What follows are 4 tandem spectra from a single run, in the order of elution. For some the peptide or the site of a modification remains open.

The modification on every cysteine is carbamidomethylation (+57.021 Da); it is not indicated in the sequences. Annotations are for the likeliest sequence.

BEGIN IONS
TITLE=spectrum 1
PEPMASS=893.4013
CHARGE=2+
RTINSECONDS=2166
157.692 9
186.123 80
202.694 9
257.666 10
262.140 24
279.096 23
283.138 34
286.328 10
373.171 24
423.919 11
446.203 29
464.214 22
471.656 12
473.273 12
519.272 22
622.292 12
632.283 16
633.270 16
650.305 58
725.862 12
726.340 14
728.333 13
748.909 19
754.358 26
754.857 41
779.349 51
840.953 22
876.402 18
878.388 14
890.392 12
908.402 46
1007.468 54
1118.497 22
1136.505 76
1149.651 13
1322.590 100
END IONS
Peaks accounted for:
186.123 → int GK
262.140 → y2
279.096 → b2
373.171 → y3-H2O
446.203 → b4-H2O
464.214 → b4
519.272 → y4
632.283 → b5-H2O
633.270 → b5-NH3
650.305 → b5
725.862 → y11^2+
754.358 → y12^2+
754.857 → y12^2+ isotope
779.349 → b6
878.388 → b7
890.392 → y7-H2O
908.402 → y7
1007.468 → y8
1118.497 → b9-H2O
1136.505 → b9
1322.590 → y10
Peptide matches:
1. YDGKWEVEEMKES[+27.9949]K (very likely, 90%)
Formula: C78H116N18O28S
Mass error: -2.6 ppm

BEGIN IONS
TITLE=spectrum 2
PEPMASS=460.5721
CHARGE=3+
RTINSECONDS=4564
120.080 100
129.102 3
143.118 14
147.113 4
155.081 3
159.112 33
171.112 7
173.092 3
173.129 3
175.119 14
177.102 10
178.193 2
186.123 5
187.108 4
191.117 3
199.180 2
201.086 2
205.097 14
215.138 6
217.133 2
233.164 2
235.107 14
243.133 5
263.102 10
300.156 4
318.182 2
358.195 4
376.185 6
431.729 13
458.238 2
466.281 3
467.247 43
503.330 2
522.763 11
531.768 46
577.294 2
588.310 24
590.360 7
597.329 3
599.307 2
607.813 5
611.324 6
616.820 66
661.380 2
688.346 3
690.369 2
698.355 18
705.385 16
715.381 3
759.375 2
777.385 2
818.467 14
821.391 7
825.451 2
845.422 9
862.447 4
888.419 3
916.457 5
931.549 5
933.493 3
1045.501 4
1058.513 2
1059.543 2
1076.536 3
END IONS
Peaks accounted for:
120.080 → immonium F
143.118 → int GL-CO
171.112 → int GL
173.092 → int EA-CO
175.119 → y1
177.102 → a2
201.086 → int EA
205.097 → b2
215.138 → int LE-CO
235.107 → int FS
243.133 → int LE
300.156 → int GLE
318.182 → b3
358.195 → y6^2+
431.729 → y7^2+
458.238 → y8-H2O^2+
467.247 → y8^2+
522.763 → y9-H2O^2+
531.768 → y9^2+
588.310 → y10^2+
607.813 → y11-H2O^2+
611.324 → y5-NH3
616.820 → y11^2+
698.355 → y6-NH3
715.381 → y6
845.422 → y7-NH3
862.447 → y7
916.457 → y8-NH3
933.493 → y8
1045.501 → y9-NH3
Peptide matches:
1. FGLEAFSD[-18.0106]SLRR (likely, 70%)
2. FGLEAFSDS[-18.0106]LRR (long shot, 15%)

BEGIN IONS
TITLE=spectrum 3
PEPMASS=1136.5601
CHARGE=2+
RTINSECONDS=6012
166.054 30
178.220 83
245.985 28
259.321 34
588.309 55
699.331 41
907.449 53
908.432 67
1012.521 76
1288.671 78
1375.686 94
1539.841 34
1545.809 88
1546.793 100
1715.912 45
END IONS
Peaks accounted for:
588.309 → y5
1012.521 → y9
1288.671 → y11
1375.686 → y12
1545.809 → y14
1715.912 → y16
Peptide matches:
1. PDQTDGLGLSYLSSHIANVER (very likely, 90%)
Formula: C97H154N28O35
Mass error: -3.3 ppm

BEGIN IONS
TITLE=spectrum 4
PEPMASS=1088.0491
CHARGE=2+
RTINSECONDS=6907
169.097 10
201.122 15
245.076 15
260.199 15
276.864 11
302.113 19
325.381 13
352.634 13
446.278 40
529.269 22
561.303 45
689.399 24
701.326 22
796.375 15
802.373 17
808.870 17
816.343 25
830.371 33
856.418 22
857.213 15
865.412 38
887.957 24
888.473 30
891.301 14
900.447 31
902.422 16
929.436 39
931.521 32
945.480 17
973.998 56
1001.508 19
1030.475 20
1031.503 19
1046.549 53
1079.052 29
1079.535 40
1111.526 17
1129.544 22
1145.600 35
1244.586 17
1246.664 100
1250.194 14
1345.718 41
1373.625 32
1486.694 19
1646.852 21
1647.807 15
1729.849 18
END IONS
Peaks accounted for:
201.122 → a2
245.076 → int DE
260.199 → y2
302.113 → int DW
446.278 → y3
529.269 → b5
561.303 → y4
689.399 → y5
802.373 → a8
830.371 → b8
856.418 → b16-H2O^2+
865.412 → b16^2+
887.957 → y15^2+
929.436 → b9
931.521 → y7
945.480 → y16^2+
973.998 → y17^2+
1030.475 → b10
1031.503 → y18^2+
1046.549 → y8
1079.052 → parent-H2O^2+
1079.535 → parent-NH3^2+
1111.526 → b11-H2O
1129.544 → b11
1145.600 → y9
1244.586 → b12
1246.664 → y10
1345.718 → y11
1373.625 → b13
1486.694 → b14
1646.852 → y14
1729.849 → b16
Peptide matches:
1. IDGDKD[-18.0106]GFVTVDELKDWIK (very likely, 85%)
Formula: C99H151N23O32
Mass error: -2.7 ppm

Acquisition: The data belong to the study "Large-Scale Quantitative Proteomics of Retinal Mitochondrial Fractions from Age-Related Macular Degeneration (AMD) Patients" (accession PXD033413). Species: Homo sapiens. Experimental condition: material: retinal pigment epithelium, organelle-enriched fraction; clinical group: no AMD (Minnesota Grading System stage 1). Digestion: trypsin. Instrument | Orbitrap Fusion Lumos.